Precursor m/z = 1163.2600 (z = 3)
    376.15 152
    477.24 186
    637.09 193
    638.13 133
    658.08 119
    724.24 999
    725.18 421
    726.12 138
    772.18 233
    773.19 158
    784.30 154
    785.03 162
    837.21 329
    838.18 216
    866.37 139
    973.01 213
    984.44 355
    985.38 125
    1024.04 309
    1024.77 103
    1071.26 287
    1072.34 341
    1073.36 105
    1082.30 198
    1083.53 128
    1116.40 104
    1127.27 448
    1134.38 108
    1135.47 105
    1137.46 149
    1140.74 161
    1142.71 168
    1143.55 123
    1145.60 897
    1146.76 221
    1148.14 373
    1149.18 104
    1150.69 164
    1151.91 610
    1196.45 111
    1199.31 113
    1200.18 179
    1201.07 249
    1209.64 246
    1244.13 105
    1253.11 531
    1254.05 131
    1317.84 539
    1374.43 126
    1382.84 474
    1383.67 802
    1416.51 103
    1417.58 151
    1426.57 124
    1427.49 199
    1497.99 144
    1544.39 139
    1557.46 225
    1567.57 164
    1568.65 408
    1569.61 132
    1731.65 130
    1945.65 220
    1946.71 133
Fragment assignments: y(4) = 724.24, y(19)^2+ = 1253.11, b(21)^2+ = 1382.84, y(4) isotope = 725.18, y(6) = 984.44, y(5) = 837.21, y(7) = 1071.26, b(4) = 772.18, y(5) isotope = 838.18, b(14)^2+ = 973.01, b(7) = 1082.30, y(3) = 637.09, y(2) = 477.24, b(18)-H2O^2+ = 1200.18, b(11) = 1567.57, b(11)^2+ = 784.30, y(1) = 376.15, b(12)^2+ = 866.37, y(6) isotope = 985.38, b(22)^2+ = 1426.57, b(3) = 658.08, y(8) = 1199.31
First choice: (+229.16)-LWENPNVLC(+57.02)LVYDVTNEQSFISC(+57.02)TK(+229.16)
Reliability: 0.99
Precursor mass error: +0.4 ppm
Bonds covered: 15 of 24
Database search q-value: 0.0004
From protein: Intraflagellar transport protein 27 homolog (Ift27, Q9D0P8)
Location: 78-102
Species: Mus musculus
Precursor neutral mass: 3486.758 Da
Order taken from the database: L1-E3, P5-N6, L8-V11, D13-V14, T15-E17

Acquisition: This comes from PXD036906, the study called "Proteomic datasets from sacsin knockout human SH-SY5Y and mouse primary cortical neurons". Species: Mus musculus. Protease for the digest: trypsin. Ions fragmented via CID. Low-resolution MS/MS; allow 0.5 m/z on fragment masses.